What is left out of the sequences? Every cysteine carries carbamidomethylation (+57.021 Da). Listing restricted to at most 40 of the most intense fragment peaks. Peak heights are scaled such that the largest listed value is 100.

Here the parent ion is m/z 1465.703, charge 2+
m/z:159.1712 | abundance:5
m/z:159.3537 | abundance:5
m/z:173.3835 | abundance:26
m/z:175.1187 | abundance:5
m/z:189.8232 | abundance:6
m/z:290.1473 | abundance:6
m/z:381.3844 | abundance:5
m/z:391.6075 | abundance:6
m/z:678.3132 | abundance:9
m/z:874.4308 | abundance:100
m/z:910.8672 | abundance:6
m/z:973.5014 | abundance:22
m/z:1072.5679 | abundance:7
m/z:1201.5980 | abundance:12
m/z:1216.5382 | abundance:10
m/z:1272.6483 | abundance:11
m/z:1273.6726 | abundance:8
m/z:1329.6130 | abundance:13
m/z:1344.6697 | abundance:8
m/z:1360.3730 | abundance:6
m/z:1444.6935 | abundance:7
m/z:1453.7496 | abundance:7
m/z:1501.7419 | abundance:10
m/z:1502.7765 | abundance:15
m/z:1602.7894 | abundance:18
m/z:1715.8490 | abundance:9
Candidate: TDLYLADEM(ox)FITGTAAEVVPVSSVDDR
Confidence: 90%
Could also be: none
Modifications: oxidation on M9 | Calculated mass: 2929.3903 Da | Matched intensity: 62% | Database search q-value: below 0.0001 | From protein: Branched-chain-amino-acid aminotransferase (ilvE2, A0A0D8FYL4) | Taxon: Ferrimicrobium acidiphilum | Neutral mass: 2929.391 Da | Stretches of unproven order: T1-F10, G13-A15, P20-V21, S22-D25
Assigned peaks: {"y1": 175.1187, "y2": 290.1473, "y6": 678.3132, "y8": 874.4308, "y9": 973.5014, "y10": 1072.5679, "y11": 1201.5980, "y12": 1272.6483, "y15": 1501.7419, "y16": 1602.7894, "y17": 1715.8490}

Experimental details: Organism(s): Ferrimicrobium acidiphilum DSM 19497. Experimental condition: strain: DSM 19497; material: cells. Peptides were generated by digestion with trypsin. Fragmentation: HCD; instrument: Orbitrap Fusion.